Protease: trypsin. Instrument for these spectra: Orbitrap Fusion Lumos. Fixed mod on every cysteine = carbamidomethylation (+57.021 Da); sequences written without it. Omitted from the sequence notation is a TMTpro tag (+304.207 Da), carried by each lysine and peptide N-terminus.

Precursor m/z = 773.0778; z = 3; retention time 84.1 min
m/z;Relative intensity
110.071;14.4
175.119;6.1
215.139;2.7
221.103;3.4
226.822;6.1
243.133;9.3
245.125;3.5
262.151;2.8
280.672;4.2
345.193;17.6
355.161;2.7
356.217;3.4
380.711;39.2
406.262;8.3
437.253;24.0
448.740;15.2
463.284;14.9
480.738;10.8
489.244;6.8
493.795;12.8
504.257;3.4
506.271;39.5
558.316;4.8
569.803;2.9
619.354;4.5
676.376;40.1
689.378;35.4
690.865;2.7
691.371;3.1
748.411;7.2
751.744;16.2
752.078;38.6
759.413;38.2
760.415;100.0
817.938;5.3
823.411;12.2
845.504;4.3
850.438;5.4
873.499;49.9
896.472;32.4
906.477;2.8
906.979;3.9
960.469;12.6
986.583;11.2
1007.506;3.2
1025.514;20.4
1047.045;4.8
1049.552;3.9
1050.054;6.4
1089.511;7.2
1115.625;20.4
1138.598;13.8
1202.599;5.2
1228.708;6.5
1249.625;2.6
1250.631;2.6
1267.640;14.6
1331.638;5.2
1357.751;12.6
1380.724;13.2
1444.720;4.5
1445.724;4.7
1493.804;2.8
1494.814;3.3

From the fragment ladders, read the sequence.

The precursor, m/z 773.0778 with charge state 3+, has neutral mass 2316.212 Da.

y series (read from the C-terminus; start 19.018, water plus a proton):
y1 175.119: +156.101 = R
y2 262.151: +87.032 = S
y4 506.271: +244.120 = a mass that would fit F + P, or L/I + M
y5 619.354: +113.083 = L/I
y6 676.376: +57.022 = G
y7 823.411: +147.035 = M(+15.99)
y8 960.469: +137.058 = H
y9 1089.511: +129.042 = E
y10 1202.599: +113.088 = L/I
y11 1331.638: +129.039 = E
y12 1444.720: +113.082 = L/I
Subtract the last y ion from the whole peptide (MH+): 872.50 = unidentified residues

b ions read from the N-terminal end; the starting point is a proton (1.007):
b1 406.262: +405.255 = T with the terminal +304.21
b2 463.284: +57.022 = G
b4 689.378: +226.094 = a mass that would fit E + P
b5 760.415: +71.037 = A
b6 873.499: +113.084 = L/I
b7 986.583: +113.084 = L/I
b8 1115.625: +129.042 = E
b9 1228.708: +113.083 = L/I
b10 1357.751: +129.043 = E
b11 1494.814: +137.063 = H

So far the sequence reads TG<gap 226.094>ALLELEHM[Oxidation]GL<gap 244.120>SR, with masses in place of the unread parts. L = Leu or Ile.

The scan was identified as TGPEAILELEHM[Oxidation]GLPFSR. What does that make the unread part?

The gap of 226.094 is PE, calculated 226.095.
The gap of 244.120 is PF, calculated 244.121.
Calculated mass 2316.211 Da; observed 2316.212 Da.

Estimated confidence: 99%
Ions assigned: {"110.071": "H immonium", "175.119": "y1", "215.139": "LE-28 internal", "243.133": "LE internal", "245.125": "y2-17", "262.151": "y2", "355.161": "GPEA internal", "356.217": "ILE internal", "406.262": "b1", "448.740": "y8-64^2+", "463.284": "b2", "480.738": "y8^2+", "489.244": "y4-17", "506.271": "y4", "619.354": "y5", "676.376": "y6", "689.378": "b4", "751.744": "p-64^3+", "752.078": "p-64^3+ iso1", "759.413": "y7-64", "760.415": "b5", "823.411": "y7", "845.504": "a6", "873.499": "b6", "896.472": "y8-64", "906.477": "b14^2+", "906.979": "b14^2+ iso1", "960.469": "y8", "986.583": "b7", "1025.514": "y9-64", "1089.511": "y9", "1115.625": "b8", "1138.598": "y10-64", "1202.599": "y10", "1228.708": "b9", "1267.640": "y11-64", "1331.638": "y11", "1357.751": "b10", "1380.724": "y12-64", "1444.720": "y12", "1445.724": "y12 iso1", "1493.804": "y13-64", "1494.814": "b11"}